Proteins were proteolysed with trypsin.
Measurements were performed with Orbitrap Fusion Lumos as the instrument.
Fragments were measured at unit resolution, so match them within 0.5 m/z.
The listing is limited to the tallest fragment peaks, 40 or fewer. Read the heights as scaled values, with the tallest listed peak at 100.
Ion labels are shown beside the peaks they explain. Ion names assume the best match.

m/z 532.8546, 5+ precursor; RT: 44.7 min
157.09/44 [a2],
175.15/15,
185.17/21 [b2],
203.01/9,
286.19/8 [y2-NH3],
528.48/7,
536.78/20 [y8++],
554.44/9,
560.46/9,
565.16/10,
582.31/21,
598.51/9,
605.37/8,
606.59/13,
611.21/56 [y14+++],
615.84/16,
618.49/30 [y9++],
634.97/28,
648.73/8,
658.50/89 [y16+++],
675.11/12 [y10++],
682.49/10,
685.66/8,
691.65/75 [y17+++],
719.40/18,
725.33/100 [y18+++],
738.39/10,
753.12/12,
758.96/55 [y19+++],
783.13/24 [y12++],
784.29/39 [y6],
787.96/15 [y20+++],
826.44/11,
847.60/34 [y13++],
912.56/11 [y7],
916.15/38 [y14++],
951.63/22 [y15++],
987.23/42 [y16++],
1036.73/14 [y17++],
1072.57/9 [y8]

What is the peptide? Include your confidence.
ALDSTTVAAHESEIYC[Carbamidomethyl]KTC[Carbamidomethyl]YGRK
Reliability: confident, 99%

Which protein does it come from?
Cysteine and glycine-rich protein 3 (CSRP3, A0A6J0SQ70), residues 43 to 65.